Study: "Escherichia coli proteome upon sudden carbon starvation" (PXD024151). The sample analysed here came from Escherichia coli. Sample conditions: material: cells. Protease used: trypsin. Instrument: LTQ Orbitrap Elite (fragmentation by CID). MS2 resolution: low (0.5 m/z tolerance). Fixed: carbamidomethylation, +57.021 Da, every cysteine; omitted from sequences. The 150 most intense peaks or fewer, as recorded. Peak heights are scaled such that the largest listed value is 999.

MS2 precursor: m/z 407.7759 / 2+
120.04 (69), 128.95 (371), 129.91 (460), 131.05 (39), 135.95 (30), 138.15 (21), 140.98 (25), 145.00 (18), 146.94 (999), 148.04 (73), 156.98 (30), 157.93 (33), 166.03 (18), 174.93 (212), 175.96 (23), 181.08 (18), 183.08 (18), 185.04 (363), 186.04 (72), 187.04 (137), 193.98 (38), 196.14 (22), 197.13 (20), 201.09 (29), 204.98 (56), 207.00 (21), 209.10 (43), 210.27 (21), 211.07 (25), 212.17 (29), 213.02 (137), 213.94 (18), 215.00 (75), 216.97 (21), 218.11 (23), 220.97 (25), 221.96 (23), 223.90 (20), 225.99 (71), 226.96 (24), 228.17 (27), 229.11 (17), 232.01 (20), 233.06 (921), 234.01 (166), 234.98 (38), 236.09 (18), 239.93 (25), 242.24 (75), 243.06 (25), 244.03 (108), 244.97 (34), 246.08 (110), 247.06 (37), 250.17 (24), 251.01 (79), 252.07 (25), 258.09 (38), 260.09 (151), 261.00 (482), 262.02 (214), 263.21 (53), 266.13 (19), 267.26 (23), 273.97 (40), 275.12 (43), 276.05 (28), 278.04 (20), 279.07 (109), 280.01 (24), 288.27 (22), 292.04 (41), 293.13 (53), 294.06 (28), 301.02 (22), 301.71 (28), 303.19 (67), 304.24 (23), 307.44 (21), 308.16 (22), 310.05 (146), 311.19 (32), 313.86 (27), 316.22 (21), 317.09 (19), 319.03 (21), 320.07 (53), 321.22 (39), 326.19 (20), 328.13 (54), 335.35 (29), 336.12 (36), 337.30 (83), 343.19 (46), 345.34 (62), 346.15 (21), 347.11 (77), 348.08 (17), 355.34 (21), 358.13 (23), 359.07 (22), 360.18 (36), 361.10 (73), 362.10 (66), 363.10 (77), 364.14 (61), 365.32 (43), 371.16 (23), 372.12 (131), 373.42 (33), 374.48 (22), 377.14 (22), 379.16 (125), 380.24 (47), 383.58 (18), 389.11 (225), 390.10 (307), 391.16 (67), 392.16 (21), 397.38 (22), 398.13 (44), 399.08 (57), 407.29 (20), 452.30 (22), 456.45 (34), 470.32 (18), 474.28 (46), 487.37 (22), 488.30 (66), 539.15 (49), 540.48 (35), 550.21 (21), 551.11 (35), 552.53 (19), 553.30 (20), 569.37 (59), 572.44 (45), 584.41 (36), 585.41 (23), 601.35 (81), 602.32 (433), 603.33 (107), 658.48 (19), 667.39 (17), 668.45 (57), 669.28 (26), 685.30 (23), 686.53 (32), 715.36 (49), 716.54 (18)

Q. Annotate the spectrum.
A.
* 146.94 = y1
* 246.08 = y2
* 602.32 = y5
* 213.02 = b2
* 569.37 = b5
* 128.95 = y1-H2O
* 185.04 = a2
* 603.33 = y5 isotope

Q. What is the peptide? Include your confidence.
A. VIKEVVK (99%)

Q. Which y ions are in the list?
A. y1, y2 and y5.

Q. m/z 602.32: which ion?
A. That peak, m/z 602.32, is y5: the last 5 residues (KEVVK), charge 1+.